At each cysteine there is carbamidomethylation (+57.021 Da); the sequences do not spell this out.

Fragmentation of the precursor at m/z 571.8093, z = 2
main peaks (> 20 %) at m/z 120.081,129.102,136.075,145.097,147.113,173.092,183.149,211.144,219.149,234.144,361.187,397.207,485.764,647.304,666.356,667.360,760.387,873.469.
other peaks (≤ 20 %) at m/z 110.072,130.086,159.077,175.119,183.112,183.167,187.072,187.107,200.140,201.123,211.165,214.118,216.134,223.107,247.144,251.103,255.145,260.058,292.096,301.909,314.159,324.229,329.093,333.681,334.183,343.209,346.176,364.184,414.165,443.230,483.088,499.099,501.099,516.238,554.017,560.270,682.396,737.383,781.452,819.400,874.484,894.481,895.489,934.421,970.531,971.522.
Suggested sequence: TAPLISYYSK [99%]
PTMs: none
Molecular formula: C54H83N11O16
Theoretical neutral mass: 1141.6019 Da
Precursor mass error: +1.9 ppm
Intensity explained: 63%
Backbone bonds with an ion: 8 of 9
Observed mass: 1141.604 Da
Cleavage: one end was not made by the enzyme
Peak labels: 147.113 (y1), 234.144 (y2), 397.207 (y3), 560.270 (y4), 647.304 (y5), 760.387 (y6), 873.469 (y7), 970.531 (y8), 485.764 (y8^2), 173.092 (b2), 129.102 (y1-H2O), 130.086 (y1-NH3), 216.134 (y2-H2O), 145.097 (a2), 183.112 (internal IS-H2O), 183.149 (internal PL-CO), 201.123 (internal IS), 211.144 (internal PL), 223.107 (internal SY-CO), 251.103 (internal SY), 324.229 (internal PLI), 346.176 (internal ISY-H2O), 364.184 (internal ISY), 414.165 (internal SYY), 737.383 (internal PLISYY), 136.075 (imm(Y))

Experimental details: The protein sample was treated with trypsin for digestion. The spectra come from Q Exactive, and fragmentation was by HCD.